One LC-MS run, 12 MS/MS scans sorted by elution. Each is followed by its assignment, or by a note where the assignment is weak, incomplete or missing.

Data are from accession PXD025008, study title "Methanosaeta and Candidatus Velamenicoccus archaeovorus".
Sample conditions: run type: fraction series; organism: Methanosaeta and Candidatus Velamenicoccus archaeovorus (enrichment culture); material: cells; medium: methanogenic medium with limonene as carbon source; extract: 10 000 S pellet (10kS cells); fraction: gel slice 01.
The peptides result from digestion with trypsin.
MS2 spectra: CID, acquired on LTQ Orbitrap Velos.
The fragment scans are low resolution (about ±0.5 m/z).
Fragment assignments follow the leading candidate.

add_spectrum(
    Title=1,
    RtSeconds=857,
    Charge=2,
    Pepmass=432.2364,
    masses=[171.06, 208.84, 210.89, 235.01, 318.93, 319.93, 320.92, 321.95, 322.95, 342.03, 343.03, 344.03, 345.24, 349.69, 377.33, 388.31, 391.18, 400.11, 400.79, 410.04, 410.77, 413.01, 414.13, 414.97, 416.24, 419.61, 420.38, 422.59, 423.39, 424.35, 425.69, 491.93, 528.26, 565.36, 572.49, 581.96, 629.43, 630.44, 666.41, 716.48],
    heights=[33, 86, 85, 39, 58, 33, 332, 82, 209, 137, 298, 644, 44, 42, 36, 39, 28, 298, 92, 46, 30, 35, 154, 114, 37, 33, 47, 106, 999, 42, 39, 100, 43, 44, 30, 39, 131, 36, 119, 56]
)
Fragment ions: 572.49 = y6, 629.43 = y7 +G, 716.48 = y8 +S, 235.01 = b2 +M[+15.9949]S, 423.39 = p-H2O²⁺, 630.44 = y7+i
Candidates:
* M[+15.9949]SGGGIVVK (confidence 60%)

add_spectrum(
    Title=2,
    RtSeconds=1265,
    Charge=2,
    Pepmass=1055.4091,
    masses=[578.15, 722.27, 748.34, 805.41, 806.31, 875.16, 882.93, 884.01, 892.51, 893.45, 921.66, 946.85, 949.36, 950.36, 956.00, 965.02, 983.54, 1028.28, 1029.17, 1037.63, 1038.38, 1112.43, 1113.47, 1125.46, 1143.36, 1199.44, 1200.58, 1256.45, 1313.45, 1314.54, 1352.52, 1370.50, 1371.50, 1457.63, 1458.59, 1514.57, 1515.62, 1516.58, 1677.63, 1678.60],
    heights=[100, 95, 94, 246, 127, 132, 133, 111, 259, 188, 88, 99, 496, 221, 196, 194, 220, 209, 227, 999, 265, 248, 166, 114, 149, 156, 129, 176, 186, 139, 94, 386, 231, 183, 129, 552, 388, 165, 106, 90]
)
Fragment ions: -
Candidates: no reliable match

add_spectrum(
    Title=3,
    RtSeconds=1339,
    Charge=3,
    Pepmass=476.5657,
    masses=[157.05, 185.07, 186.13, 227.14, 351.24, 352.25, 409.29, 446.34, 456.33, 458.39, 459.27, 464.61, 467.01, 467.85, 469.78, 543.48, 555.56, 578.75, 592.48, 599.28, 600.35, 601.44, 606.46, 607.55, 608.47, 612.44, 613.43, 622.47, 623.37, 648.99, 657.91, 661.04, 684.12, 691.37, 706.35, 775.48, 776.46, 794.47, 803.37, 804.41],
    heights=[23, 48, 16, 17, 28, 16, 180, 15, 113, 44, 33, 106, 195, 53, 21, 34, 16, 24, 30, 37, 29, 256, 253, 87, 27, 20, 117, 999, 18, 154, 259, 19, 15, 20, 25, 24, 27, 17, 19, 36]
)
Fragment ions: 543.48 = y8²⁺, 578.75 = y9²⁺ +A, 622.47 = y10²⁺ +S, 657.91 = y11²⁺ +A, 185.07 = b2 +LA, 613.43 = y10-H2O²⁺, 409.29 = y10-H2O³⁺, 648.99 = y11-H2O²⁺, 157.05 = a2
Candidates:
* LASATEEEMYRK (confidence 85%)
Mods: none
Calculated monoisotopic mass: 1426.6762 Da
Order taken from the database: T5-K12

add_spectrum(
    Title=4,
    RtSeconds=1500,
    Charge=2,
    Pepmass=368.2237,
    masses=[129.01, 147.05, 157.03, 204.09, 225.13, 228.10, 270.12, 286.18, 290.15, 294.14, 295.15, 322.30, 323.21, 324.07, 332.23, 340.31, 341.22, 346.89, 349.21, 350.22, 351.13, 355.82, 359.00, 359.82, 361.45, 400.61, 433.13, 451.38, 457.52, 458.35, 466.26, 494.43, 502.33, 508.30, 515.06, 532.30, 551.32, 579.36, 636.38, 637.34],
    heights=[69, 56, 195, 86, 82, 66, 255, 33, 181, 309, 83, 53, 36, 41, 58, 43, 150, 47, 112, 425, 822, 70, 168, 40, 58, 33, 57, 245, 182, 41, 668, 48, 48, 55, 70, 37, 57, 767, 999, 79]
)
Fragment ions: 147.05 = y1 +K, 204.09 = y2 +G, 466.26 = y4 +VY, 579.36 = y5 +L, 290.15 = y5²⁺, 636.38 = y6 +G, 157.03 = b2 +VG, 270.12 = b3 +L, 532.30 = b5 +VY, 349.21 = y3-H2O, 351.13 = b4-H2O, 341.22 = a4, 359.00 = p-H2O²⁺, 637.34 = y6+i
Candidates:
* VGLVYGK (confidence 85%)
Mods: none
Calculated monoisotopic mass: 734.4327 Da
Order taken from the database: V4-Y5

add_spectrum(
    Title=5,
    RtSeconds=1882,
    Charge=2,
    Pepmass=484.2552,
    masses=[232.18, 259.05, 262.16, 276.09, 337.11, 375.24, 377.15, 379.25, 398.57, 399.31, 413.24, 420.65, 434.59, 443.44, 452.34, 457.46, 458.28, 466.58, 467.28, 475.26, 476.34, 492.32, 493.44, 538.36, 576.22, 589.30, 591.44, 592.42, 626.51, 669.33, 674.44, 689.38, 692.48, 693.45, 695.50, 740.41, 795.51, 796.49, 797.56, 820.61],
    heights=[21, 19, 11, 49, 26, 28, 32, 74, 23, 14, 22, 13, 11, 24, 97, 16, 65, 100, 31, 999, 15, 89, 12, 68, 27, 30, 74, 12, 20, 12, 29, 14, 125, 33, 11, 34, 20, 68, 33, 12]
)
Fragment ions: 375.24 = y3 +LSR, 538.36 = y4 +Y, 740.41 = y6 +AM, 413.24 = b4-NH3, 576.22 = b5-NH3, 475.26 = p-H2O²⁺
Candidates:
* QVAMYLSR (confidence 95%)
Mods: none
Calculated monoisotopic mass: 966.4957 Da
Order taken from the database: Q1-V2, A3-M4, L6-R8

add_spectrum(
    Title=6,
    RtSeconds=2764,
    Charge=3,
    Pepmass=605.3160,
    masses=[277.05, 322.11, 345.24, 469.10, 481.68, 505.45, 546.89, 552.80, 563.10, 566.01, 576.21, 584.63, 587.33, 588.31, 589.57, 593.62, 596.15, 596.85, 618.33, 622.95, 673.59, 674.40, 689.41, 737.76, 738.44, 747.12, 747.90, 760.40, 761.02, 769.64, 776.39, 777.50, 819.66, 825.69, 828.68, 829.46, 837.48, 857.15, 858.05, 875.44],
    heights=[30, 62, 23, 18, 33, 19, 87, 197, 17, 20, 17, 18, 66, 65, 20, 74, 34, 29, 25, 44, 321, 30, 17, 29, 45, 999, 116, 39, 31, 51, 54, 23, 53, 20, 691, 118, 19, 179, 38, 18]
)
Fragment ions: 622.95 = y11²⁺, 673.59 = y12²⁺ +T, 747.12 = y13²⁺ +F, 828.68 = y14²⁺ +Y, 552.80 = y14³⁺, 857.15 = y15²⁺ +G, 322.11 = b3 +TGY, 546.89 = y14-H2O³⁺
Candidates:
* TGYFTNASLIDENKIK (confidence 90%)
Mods: none
Calculated monoisotopic mass: 1812.9258 Da
Order taken from the database: N6-K16

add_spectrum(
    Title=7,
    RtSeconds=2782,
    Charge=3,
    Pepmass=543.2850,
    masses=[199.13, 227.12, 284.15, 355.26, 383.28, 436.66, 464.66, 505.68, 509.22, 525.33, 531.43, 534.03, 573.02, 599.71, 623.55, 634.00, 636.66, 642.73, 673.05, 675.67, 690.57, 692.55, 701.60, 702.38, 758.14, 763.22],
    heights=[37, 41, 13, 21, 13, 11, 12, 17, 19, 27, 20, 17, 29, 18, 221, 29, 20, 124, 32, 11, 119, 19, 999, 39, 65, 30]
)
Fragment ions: 573.02 = y9²⁺, 623.55 = y10²⁺ +T, 673.05 = y11²⁺ +V, 701.60 = y12²⁺ +G, 758.14 = y13²⁺ +L, 227.12 = b2 +LL, 199.13 = a2, 355.26 = a4
Candidates:
* LLGVTTDASYRFER (confidence 90%)
Mods: none
Calculated monoisotopic mass: 1626.8366 Da
Order taken from the database: T6-R14

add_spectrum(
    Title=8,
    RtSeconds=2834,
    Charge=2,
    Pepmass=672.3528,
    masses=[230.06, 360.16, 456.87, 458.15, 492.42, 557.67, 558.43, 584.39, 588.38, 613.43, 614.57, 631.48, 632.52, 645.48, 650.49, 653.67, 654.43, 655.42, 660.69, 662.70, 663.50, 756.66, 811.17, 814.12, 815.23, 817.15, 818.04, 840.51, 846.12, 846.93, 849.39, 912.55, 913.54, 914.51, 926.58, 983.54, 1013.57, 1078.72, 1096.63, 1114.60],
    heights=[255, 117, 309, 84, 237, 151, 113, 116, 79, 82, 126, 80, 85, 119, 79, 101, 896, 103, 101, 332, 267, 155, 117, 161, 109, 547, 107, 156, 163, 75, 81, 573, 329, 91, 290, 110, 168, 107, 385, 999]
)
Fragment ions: -
Candidates: unidentified

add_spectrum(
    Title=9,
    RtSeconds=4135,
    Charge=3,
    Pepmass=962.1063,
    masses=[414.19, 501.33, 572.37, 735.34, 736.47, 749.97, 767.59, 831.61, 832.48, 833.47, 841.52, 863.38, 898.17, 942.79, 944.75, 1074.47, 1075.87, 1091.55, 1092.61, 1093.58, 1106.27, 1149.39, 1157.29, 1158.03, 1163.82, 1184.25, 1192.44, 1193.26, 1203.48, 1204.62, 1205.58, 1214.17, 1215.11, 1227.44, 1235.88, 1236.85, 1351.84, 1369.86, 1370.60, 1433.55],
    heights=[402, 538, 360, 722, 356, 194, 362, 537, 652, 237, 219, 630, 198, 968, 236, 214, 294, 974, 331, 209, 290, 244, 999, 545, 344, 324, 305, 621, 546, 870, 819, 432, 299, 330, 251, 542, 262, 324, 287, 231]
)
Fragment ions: -
Candidates: none found

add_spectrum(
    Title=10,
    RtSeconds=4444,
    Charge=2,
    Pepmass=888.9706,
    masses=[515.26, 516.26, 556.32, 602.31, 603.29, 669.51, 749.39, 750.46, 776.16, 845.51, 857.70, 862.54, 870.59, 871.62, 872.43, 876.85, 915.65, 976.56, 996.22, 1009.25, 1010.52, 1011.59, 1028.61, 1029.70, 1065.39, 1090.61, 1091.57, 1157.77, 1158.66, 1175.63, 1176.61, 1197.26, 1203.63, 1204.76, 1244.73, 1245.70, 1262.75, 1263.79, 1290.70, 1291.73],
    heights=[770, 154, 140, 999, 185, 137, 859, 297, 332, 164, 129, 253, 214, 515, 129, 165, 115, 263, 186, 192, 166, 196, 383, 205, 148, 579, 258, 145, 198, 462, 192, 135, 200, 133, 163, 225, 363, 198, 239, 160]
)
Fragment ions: -
Candidates: unassigned

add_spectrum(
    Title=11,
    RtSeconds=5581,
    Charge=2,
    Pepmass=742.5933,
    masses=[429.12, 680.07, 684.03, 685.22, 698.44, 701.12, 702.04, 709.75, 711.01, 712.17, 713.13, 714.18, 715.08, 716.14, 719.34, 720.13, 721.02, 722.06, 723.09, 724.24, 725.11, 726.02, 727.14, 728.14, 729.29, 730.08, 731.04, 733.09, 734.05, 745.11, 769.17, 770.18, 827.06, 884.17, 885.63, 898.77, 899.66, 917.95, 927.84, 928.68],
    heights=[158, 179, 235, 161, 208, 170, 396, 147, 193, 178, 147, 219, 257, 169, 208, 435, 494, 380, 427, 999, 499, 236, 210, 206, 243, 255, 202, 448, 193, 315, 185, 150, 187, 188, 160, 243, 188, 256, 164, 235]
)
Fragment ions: -
Candidates: no reliable match

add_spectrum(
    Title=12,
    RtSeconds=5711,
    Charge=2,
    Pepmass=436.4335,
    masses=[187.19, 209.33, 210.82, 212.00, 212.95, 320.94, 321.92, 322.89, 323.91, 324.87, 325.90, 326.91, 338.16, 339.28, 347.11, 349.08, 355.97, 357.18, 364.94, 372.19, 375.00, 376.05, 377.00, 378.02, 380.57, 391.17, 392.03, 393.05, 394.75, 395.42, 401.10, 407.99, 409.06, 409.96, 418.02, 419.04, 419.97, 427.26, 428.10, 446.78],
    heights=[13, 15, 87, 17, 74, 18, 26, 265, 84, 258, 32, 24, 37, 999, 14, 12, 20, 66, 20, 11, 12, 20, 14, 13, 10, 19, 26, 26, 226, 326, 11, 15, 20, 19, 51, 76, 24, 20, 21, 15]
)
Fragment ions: -
Candidates: no confident match